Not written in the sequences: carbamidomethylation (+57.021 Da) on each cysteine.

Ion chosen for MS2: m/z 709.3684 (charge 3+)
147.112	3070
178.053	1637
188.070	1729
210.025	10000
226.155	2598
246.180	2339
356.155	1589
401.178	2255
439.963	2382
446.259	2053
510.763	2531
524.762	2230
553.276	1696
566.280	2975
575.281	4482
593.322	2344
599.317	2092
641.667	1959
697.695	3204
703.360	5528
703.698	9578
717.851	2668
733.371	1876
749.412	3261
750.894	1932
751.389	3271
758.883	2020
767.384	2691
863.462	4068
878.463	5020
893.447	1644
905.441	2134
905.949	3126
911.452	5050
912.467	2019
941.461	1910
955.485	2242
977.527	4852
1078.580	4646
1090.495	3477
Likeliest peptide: ATNNPKSPTHTVEGVFEAVK - 99%
Chemical formula: C93H148N26O31
Monoisotopic mass: 2125.0804 Da
Backbone bonds with an ion: 13 of 19
Measured neutral mass: 2125.083 Da
Residues the ladder does not order: A1-N4, P5-K6, S7-T9
Annotated peaks:
- y1+, 147.112
- int. PK, 226.155
- y2+, 246.180
- b4+, 401.178
- y4+, 446.259
- b10++, 524.762
- b11-H2O++, 566.280
- b11++, 575.281
- y5+, 593.322
- y11-H2O++, 599.317
- p-H2O+++, 703.360
- p-NH3+++, 703.698
- b14++, 717.851
- y7+, 749.412
- y14++, 750.894
- y14++ iso1, 751.389
- b15-NH3++, 758.883
- b15++, 767.384
- y16++, 863.462
- y8+, 878.463
- b9-H2O+, 893.447
- b17++, 905.441
- b17++ iso1, 905.949
- b9+, 911.452
- y9+, 977.527
- y10+, 1078.580

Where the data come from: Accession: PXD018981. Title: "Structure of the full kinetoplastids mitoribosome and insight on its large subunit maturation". The study's record names Leishmania tarentolae and Trypanosoma cruzi cruzi. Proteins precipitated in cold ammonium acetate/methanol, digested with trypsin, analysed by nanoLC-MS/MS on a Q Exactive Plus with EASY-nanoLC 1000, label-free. Proteins were cut into peptides with trypsin.